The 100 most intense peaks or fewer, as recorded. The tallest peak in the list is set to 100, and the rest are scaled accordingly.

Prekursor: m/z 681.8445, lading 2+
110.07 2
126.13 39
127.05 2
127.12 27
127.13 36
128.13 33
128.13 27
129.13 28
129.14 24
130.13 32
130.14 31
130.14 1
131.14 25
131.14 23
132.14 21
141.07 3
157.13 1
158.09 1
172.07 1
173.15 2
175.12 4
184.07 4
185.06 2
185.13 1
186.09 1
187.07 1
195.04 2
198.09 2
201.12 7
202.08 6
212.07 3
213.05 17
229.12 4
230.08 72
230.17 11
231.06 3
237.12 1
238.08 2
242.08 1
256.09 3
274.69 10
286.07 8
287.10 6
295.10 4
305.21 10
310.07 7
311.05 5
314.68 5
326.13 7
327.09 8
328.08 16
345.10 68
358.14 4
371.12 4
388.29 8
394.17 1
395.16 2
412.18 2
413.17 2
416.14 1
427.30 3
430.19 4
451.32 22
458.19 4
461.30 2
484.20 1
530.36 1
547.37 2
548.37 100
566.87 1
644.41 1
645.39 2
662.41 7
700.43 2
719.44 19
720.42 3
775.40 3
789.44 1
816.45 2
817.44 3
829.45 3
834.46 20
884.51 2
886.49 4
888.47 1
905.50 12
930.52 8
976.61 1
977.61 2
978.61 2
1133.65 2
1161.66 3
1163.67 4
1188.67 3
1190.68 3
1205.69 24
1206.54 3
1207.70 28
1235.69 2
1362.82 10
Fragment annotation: 451.32 y1, 548.37 y2, 662.41 y3, 719.44 y4, 834.46 y5, 905.50 y6, 230.08 b2, 345.10 b3, 458.19 b4, 530.36 y2-H2O, 644.41 y3-H2O, 645.39 y3-NH3, 816.45 y5-H2O, 817.44 y5-NH3, 888.47 y6-NH3, 212.07 b2-H2O, 213.05 b2-NH3, 327.09 b3-H2O, 328.08 b3-NH3, 202.08 a2, 430.19 a4, 157.13 int(IA-CO), 172.07 int(GN), 185.13 int(IA), 187.07 int(AD), 201.12 int(DI-CO), 229.12 int(DI), 231.06 int(DD), 287.10 int(DGN), 358.14 int(ADGN), 305.21 cleaved tag, 126.13 reporter, 127.12 reporter, 127.13 reporter, 128.13 reporter, 128.13 reporter, 129.13 reporter, 129.14 reporter, 130.13 reporter, 130.14 reporter, 130.14 reporter, 131.14 reporter, 131.14 reporter, 132.14 reporter
Match: NDDIADGNPK[+304.2071], very strong, 99%
PTMs: a TMTpro tag on K10 | Monoisotopic mass: 1361.6748 Da | Error: -0.2 ppm | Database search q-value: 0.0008 | Protein: Plectin (Plec, Q9QXS1) | Species: Mus musculus | Precursor neutral mass: 1361.674 Da

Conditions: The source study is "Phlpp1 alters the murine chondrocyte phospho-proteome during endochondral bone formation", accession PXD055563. Sample organism: Mus musculus. The sample: material: chondrocytes; extract: total protein (unenriched); fraction: 03. Protein cleavage by trypsin. Spectrometer: Orbitrap Fusion Lumos.